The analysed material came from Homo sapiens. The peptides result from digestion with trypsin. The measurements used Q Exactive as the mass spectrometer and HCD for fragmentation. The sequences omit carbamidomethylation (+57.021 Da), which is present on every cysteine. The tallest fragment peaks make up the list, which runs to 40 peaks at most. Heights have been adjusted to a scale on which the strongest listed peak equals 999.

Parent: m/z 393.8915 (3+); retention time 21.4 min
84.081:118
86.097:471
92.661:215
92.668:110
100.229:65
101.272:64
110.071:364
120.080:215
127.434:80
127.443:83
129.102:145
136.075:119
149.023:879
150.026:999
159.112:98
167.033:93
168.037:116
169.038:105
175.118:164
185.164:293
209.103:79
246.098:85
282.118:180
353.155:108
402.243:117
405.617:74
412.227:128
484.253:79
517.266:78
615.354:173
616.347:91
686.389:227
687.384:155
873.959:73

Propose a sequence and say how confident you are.
VIGSHAVNGVAR (0.99)

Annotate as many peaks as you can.
mz,ion
86.097,imm L/I
110.071,imm H
175.118,y1
185.164,a2
282.118,GSH internal
353.155,GSHA internal
402.243,y4
412.227,y8++
484.253,y10++
615.354,y6
686.389,y7